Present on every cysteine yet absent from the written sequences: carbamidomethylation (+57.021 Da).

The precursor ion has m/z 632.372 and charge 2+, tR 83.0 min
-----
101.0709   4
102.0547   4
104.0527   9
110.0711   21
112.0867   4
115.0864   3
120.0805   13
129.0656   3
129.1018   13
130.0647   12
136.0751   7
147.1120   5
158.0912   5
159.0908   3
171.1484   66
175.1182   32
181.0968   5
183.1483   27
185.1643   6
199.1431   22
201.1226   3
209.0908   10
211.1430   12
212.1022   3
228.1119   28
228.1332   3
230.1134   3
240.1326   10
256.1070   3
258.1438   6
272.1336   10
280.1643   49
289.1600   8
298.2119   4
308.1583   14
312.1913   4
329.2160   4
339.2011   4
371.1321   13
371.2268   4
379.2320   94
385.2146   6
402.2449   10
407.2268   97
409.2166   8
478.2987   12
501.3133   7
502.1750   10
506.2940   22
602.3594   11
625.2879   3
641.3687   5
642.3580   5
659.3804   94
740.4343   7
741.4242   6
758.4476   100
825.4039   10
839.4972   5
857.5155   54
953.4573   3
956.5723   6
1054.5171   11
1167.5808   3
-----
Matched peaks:
  101.0709 imm(Q)
  112.0867 imm(R-NH3)
  158.0912 y1-NH3
  171.1484 int. VV-CO
  175.1182 y1
  181.0968 a2
  199.1431 int. VV
  201.1226 int. TV
  209.0908 b2
  228.1332 int. LN
  240.1326 int. VGT-H2O
  258.1438 int. VGT
  272.1336 y2-NH3
  280.1643 a3
  289.1600 y2
  298.2119 int. VVV
  308.1583 b3
  371.2268 int. GTVL
  379.2320 a4
  385.2146 y3-NH3
  402.2449 y3
  407.2268 b4
  478.2987 a5
  501.3133 y4
  506.2940 b5
  602.3594 y5
  641.3687 y6-H2O
  642.3580 y6-NH3
  659.3804 y6
  740.4343 y7-H2O
  741.4242 y7-NH3
  758.4476 y7
  839.4972 y8-H2O
  857.5155 y8
Proposed peptide: [Gln->pyro-Glu]-QPVVVVGTVLNR
Conf.: firm
Other possibilities: none close
Modifications: cyclisation to pyroglutamate on the N-terminus
Elemental formula: C57H98N16O16
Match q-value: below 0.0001
From protein: Penicillin-binding protein activator LpoB (NITMOv2_3177, A0A0K2GF46)
Position in protein: 75-86
Neutral mass: 1262.729 Da
Order taken from the database: Q1-P2

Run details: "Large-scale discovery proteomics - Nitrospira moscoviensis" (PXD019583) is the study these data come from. This one is from Nitrospira moscoviensis. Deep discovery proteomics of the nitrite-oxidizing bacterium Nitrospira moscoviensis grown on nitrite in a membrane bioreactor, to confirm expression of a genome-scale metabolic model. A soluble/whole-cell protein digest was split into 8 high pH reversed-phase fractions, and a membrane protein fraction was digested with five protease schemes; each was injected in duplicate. Sample conditions: run type: fraction series; strain: M-1; genome: NZ_CP011801.1; material: cells; medium: NOB mineral salts medium with nitrite; setting: membrane bioreactor, steady state; extract: soluble protein fraction, high pH reversed-phase fractionated; fraction: high pH fraction 6. Cleaved with trypsin. The spectra were recorded on Q Exactive.